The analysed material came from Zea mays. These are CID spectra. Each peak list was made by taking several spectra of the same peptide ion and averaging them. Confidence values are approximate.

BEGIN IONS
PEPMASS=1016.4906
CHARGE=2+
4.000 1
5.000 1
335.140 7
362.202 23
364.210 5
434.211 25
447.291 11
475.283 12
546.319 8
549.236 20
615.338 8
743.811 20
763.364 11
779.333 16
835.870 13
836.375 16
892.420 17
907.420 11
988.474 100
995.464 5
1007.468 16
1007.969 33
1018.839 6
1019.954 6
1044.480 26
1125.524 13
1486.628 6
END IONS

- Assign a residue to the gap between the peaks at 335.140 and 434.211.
  The separation is 99.071, consistent with valine (V) at residue mass 99.068.

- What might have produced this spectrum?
  TFLIASNC[Carbamidomethyl]HPQTIDVC[Carbamidomethyl]R
Assignment confidence: near certain

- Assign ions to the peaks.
  335.140 y2, 362.202 b3, 434.211 y3, 447.291 a4, 475.283 b4, 546.319 b5, 549.236 y4, 615.338 b6-H2O, 743.811 y12++, 763.364 y6, 779.333 y13++, 835.870 y14++, 836.375 y14++ isotope, 892.420 y15++, 907.420 b8, 988.474 y8, 1007.468 precursor-H2O++, 1007.969 precursor-NH3++, 1044.480 b9, 1125.524 y9, 1486.628 y12

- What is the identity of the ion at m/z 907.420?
  Peak m/z 907.420 -> b8: the first 8 residues (TFLIASNC), charge 1+.